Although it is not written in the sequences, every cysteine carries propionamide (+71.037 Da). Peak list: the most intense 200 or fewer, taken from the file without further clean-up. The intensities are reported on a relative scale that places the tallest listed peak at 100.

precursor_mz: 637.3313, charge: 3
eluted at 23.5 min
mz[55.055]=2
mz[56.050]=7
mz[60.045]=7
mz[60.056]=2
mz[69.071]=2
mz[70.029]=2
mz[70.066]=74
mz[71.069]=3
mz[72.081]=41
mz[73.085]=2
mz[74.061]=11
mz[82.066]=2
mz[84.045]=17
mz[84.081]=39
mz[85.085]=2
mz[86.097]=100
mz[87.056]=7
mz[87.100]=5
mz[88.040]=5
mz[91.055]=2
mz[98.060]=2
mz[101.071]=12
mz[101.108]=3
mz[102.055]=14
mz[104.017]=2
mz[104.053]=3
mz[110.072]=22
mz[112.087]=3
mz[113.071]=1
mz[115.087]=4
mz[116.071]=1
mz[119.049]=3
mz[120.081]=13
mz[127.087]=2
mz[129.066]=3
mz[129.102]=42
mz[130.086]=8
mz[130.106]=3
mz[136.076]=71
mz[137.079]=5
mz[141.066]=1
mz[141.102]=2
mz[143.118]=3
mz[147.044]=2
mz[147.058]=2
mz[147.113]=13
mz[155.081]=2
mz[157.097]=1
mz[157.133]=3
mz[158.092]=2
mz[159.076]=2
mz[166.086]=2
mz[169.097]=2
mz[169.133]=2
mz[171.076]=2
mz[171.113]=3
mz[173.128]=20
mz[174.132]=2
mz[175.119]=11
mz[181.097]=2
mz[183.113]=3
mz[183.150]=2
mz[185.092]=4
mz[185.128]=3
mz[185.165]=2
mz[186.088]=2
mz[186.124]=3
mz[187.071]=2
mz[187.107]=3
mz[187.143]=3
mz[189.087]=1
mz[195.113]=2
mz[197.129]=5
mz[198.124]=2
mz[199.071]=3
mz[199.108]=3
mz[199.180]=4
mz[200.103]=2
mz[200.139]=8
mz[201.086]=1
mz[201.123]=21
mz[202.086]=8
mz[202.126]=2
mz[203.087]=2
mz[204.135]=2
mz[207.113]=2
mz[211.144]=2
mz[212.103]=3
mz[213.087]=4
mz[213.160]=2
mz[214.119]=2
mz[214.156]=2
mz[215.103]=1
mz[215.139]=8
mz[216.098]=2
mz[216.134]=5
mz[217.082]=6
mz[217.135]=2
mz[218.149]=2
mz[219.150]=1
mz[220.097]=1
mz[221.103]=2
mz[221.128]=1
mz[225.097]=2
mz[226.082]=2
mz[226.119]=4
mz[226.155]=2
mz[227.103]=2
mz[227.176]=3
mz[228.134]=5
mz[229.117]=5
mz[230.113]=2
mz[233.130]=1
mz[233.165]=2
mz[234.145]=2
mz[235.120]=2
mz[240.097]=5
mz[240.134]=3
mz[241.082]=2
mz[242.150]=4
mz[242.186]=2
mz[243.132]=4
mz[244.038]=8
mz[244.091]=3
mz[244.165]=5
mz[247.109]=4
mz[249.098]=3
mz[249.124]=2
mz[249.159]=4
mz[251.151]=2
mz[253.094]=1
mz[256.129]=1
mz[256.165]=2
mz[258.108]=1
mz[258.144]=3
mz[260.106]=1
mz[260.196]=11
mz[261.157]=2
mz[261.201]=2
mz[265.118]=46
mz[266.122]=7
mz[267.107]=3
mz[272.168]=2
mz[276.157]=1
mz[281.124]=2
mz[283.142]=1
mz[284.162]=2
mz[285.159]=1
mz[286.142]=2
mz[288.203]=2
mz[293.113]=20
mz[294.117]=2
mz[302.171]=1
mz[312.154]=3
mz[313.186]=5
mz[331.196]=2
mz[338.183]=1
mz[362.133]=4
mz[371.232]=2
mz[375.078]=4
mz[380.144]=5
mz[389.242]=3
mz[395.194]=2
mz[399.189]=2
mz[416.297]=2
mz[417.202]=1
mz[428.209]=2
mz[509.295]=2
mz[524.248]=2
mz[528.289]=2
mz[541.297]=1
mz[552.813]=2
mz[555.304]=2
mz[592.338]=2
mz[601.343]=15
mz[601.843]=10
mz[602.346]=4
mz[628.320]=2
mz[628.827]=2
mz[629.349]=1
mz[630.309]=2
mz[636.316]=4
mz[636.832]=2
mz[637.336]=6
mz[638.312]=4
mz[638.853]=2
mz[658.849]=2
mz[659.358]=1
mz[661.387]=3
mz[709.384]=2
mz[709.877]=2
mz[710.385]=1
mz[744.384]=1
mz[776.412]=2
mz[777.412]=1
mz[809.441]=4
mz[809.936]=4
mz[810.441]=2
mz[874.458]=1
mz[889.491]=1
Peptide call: YESLTDPSKLDSGKELK
ID confidence: 99%
Modifications: none
Chemical formula: C83H136N20O31
Theoretical neutral mass: 1908.9680 Da
Matched intensity: 64%
Backbone bonds with an ion: 13 of 16
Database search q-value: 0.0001
Observed mass: 1908.972 Da
Ion assignments: 60.05: imm(S); 70.07: imm(P); 71.07: imm(P) 13C; 74.06: y1++; 84.05: imm(E-H2O); 84.08: imm(K-NH3); 85.09: imm(K-NH3) 13C; 86.10: imm(L/I); 87.10: imm(L/I) 13C; 88.04: imm(D); 101.11: imm(K); 102.06: imm(E); 129.10: y1-H2O; 130.09: y1-NH3; 130.11: y1-H2O 13C; 136.08: imm(Y); 137.08: imm(Y) 13C; 147.11: y1; 157.10: PS-CO internal; 173.13: SL-CO internal; 174.13: SL-CO internal 13C; 183.11: SL-H2O internal; 185.09: PS internal; 186.12: GK internal; 187.14: LT-CO internal; 189.09: ES-CO internal; 197.13: LT-H2O internal; 198.12: SK-H2O internal; 199.07: ES-H2O internal; 201.12: SL internal; 202.13: SL internal 13C; 213.09: DP internal; 215.14: LT internal; 216.13: SK internal; 217.08: ES internal; 229.12: LD internal; 240.13: KE-H2O internal; 242.19: y2-H2O; 243.13: EL internal; 258.14: KE internal; 260.20: y2; 261.20: y2 13C; 265.12: a2; 266.12: a2 13C; 284.16: SLT-H2O internal; 293.11: b2; 294.12: b2 13C; 302.17: SLT internal; 313.19: PSK internal; 331.20: y6++; 362.13: b3-H2O; 371.23: y3-H2O; 380.14: b3; 389.24: y3; 509.30: y9++; 541.30: PSKLD internal; 552.81: y10++; 592.34: y11-H2O++; 601.34: y11++; 601.84: y11++ 13C; 602.35: y11++ 13C2; 658.85: y12++; 661.39: y6; 709.38: y13++; 776.41: y7; 777.41: y7 13C; 809.44: y15++; 809.94: y15++ 13C; 810.44: y15++ 13C2; 889.49: y8

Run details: This one is from Homo sapiens. Digested with trypsin. The instrument in this experiment was Q Exactive HF; ions were fragmented by HCD.